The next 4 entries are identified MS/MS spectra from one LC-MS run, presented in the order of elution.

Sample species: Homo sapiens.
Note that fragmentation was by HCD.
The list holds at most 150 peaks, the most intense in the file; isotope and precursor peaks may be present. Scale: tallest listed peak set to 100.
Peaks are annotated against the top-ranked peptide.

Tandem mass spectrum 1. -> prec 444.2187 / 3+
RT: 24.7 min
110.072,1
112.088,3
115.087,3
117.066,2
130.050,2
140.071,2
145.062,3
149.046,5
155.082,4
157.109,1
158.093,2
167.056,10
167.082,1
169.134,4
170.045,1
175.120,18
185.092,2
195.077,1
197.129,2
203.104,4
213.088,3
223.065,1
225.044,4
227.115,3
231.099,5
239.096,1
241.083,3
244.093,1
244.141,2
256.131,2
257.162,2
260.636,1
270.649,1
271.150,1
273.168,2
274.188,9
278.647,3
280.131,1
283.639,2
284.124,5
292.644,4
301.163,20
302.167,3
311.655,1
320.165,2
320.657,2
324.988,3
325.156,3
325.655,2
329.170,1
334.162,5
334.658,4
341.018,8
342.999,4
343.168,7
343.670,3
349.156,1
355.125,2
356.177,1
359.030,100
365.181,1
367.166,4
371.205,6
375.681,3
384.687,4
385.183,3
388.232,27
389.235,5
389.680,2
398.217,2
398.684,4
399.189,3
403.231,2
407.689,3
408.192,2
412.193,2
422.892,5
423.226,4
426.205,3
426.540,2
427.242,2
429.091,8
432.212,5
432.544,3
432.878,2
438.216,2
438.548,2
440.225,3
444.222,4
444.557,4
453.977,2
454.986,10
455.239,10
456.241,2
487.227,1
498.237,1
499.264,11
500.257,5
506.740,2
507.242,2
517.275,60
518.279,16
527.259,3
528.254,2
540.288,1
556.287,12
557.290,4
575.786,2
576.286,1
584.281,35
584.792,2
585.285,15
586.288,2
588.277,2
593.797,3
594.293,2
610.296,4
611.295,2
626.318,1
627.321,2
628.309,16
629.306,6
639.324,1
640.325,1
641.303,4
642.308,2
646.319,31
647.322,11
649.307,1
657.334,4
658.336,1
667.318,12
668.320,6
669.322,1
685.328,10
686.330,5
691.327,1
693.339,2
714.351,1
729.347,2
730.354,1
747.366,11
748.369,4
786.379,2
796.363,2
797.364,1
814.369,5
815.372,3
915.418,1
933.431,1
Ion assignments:
175.120  y1+
274.188  y2+
388.232  y3+
517.275  y4+
646.319  y5+
747.366  y6+
933.431  y8+
593.797  y10++
145.062  b2+
301.163  b3+
398.217  b4+
455.239  b5+
584.281  b6+
292.644  b6++
685.328  b7+
343.168  b7++
814.369  b8+
407.689  b8++
157.109  y1-H2O+
158.093  y1-NH3+
257.162  y2-NH3+
371.205  y3-NH3+
499.264  y4-H2O+
628.309  y5-H2O+
365.181  y6-H2O++
915.418  y8-H2O+
506.740  y9-H2O++
584.792  y10-H2O++
283.639  b6-H2O++
667.318  b7-H2O+
334.162  b7-H2O++
334.658  b7-NH3++
796.363  b8-H2O+
398.684  b8-H2O++
117.066  a2+
273.168  a3+
427.242  a5+
556.287  a6+
657.334  a7+
786.379  a8+
438.216  precursor-H2O+++
155.082  PG internal
203.104  ET-CO internal
213.088  ET-H2O internal
231.099  ET internal
244.093  EN internal
244.141  SR internal
284.124  PGE internal
440.225  RPGE internal
112.088  immonium R-NH3
302.167  b3+ M+1
343.670  b7++ M+1
389.235  y3+ M+1
399.189  b8-H2O++ M+1
408.192  b8++ M+1
438.548  precursor-H2O+++ M+1
456.241  b5+ M+1
507.242  y9-H2O++ M+1
518.279  y4+ M+1
557.290  a6+ M+1
585.285  b6+ M+1
586.288  b6+ M+2
629.306  y5-H2O+ M+1
647.322  y5+ M+1
658.336  a7+ M+1
668.320  b7-H2O+ M+1
669.322  b7-H2O+ M+2
686.330  b7+ M+1
748.369  y6+ M+1
797.364  b8-H2O+ M+1
815.372  b8+ M+1
Peptide: GSRPGETEENVR - 99%
Modifications: none
Monoisotopic mass: 1329.6273 Da
Explained intensity: 61%
Species: Homo sapiens

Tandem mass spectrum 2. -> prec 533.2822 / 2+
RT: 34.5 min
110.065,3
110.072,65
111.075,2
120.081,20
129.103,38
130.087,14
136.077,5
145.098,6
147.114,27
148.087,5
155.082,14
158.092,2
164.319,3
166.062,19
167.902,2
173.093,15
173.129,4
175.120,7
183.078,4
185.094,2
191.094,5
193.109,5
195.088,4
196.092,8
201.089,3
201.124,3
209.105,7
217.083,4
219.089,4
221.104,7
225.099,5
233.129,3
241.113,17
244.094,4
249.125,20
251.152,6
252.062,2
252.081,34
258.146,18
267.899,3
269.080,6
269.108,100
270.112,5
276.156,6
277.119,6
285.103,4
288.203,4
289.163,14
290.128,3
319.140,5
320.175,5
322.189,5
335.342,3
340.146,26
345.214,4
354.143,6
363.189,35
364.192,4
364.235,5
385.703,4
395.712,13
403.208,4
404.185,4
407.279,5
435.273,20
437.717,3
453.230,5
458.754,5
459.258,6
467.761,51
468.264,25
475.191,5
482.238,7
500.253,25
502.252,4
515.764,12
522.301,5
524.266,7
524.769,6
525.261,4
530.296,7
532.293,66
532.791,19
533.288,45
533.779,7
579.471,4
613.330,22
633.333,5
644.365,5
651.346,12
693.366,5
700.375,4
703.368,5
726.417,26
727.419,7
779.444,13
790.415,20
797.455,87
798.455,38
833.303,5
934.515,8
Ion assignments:
147.114  y1+
276.156  y2+
363.189  y3+
500.253  y4+
613.330  y5+
726.417  y6+
797.455  y7+
934.515  y8+
467.761  y8++
269.108  b2+
340.146  b3+
453.230  b4+
703.368  b6+
129.103  y1-H2O+
130.087  y1-NH3+
258.146  y2-H2O+
482.238  y4-H2O+
779.444  y7-H2O+
458.754  y8-H2O++
241.113  a2+
209.105  HA internal
217.083  SE internal
225.099  HS internal
251.152  LH internal
322.189  HAL internal
354.143  HSE internal
364.235  LLH internal
435.273  HALL internal
110.072  immonium H
111.075  immonium H M+1
270.112  b2+ M+1
364.192  y3+ M+1
468.264  y8++ M+1
727.419  y6+ M+1
798.455  y7+ M+1
Peptide: MHALLHSEK - 99%
Modifications: none
Monoisotopic mass: 1064.5437 Da
Explained intensity: 57%
Species: Homo sapiens

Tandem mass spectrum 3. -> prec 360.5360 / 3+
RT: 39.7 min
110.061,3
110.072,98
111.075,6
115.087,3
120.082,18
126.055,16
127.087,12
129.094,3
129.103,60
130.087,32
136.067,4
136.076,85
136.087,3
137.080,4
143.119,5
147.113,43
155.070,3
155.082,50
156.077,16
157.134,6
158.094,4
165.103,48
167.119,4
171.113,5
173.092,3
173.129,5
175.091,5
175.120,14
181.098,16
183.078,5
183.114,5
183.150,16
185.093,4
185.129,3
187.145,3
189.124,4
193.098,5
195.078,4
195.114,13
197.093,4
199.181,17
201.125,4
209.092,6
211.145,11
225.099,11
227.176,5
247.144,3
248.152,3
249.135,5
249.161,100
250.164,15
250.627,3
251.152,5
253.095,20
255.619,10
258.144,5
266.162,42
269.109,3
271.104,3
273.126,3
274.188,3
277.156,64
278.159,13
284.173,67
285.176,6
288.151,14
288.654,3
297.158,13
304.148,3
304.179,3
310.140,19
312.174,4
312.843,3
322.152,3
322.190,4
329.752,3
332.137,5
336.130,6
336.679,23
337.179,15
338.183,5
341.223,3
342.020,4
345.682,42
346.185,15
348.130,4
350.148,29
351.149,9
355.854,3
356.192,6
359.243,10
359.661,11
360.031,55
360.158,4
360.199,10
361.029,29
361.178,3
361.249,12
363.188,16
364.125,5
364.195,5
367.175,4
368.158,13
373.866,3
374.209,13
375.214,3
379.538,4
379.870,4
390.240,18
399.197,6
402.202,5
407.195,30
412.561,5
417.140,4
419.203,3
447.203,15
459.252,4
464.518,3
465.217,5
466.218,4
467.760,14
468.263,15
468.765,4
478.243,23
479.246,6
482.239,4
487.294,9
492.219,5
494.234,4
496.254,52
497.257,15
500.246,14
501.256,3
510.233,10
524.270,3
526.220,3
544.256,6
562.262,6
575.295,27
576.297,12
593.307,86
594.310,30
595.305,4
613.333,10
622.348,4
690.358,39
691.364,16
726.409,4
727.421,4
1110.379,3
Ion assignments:
147.113  y1+
284.173  y2+
399.197  y3+
496.254  y4+
593.307  y5+
297.158  y5++
690.358  y6+
345.682  y6++
277.156  b2+
390.240  b3+
487.294  b4+
129.103  y1-H2O+
130.087  y1-NH3+
266.162  y2-H2O+
478.243  y4-H2O+
575.295  y5-H2O+
288.151  y5-H2O++
336.679  y6-H2O++
249.161  a2+
167.119  PP-CO internal
183.150  IP-CO internal
195.114  PP internal
211.145  IP internal
225.099  DH-CO internal
253.095  DH internal
310.140  PPD internal
350.148  PDH internal
374.209  YIP internal
407.195  PPPD internal
447.203  PPDH internal
544.256  PPPDH internal
110.072  immonium H
136.076  immonium Y
111.075  immonium H M+1
137.080  immonium Y M+1
250.164  a2+ M+1
278.159  b2+ M+1
285.176  y2+ M+1
288.654  y5-H2O++ M+1
337.179  y6-H2O++ M+1
346.185  y6++ M+1
351.149  PDH internal M+1
375.214  YIP internal M+1
479.246  y4-H2O+ M+1
497.257  y4+ M+1
576.297  y5-H2O+ M+1
594.310  y5+ M+1
691.364  y6+ M+1
Peptide: IYIPPPDHK - 99%
Modifications: none
Monoisotopic mass: 1078.5811 Da
Explained intensity: 63%
Species: Homo sapiens

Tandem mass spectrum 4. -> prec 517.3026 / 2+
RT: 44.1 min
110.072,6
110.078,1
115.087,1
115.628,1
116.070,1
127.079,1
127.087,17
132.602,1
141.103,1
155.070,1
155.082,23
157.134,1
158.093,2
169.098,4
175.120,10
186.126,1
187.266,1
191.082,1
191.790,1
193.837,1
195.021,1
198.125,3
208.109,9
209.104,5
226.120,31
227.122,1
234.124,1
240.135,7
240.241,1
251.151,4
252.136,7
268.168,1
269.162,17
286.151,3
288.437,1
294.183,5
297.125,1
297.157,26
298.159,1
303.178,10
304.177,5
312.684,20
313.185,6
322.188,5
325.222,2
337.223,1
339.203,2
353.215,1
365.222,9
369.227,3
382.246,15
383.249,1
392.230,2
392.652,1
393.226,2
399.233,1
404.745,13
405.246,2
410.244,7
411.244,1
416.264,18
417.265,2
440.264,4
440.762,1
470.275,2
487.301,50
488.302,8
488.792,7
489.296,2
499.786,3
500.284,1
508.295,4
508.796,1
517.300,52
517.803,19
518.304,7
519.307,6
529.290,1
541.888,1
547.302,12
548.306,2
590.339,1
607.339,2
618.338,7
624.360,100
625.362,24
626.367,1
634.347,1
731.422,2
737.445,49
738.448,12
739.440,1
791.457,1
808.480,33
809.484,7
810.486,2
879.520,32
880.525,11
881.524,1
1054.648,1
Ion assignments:
175.120  y1+
303.178  y3+
416.264  y4+
487.301  y5+
624.360  y6+
312.684  y6++
737.445  y7+
369.227  y7++
808.480  y8+
404.745  y8++
879.520  y9+
440.264  y9++
488.792  y10++
155.082  b2+
226.120  b3+
297.157  b4+
410.244  b5+
547.302  b6+
618.338  b7+
731.422  b8+
158.093  y1-NH3+
286.151  y3-NH3+
399.233  y4-NH3+
470.275  y5-NH3+
607.339  y6-NH3+
791.457  y8-NH3+
208.109  b3-H2O+
392.230  b5-H2O+
529.290  b6-H2O+
127.087  a2+
198.125  a3+
269.162  a4+
382.246  a5+
519.307  a6+
590.339  a7+
508.295  precursor-H2O++
517.300  precursor++
141.103  PA-CO internal
169.098  PA internal
209.104  HA internal
240.135  PAA internal
251.151  LH internal
322.188  ALH internal
393.226  AALH internal
110.072  immonium H
227.122  b3+ M+1
298.159  b4+ M+1
313.185  y6++ M+1
383.249  a5+ M+1
405.246  y8++ M+1
411.244  b5+ M+1
417.265  y4+ M+1
440.762  y9++ M+1
488.302  y5+ M+1
489.296  y10++ M+1
508.796  precursor-H2O++ M+1
517.803  precursor++ M+1
518.304  precursor++ M+2
548.306  b6+ M+1
625.362  y6+ M+1
626.367  y6+ M+2
738.448  y7+ M+1
809.484  y8+ M+1
810.486  y8+ M+2
880.525  y9+ M+1
881.524  y9+ M+2
Peptide: GPAALHALGAR - 99%
Modifications: none
Monoisotopic mass: 1032.5829 Da
Explained intensity: 93%
Species: Homo sapiens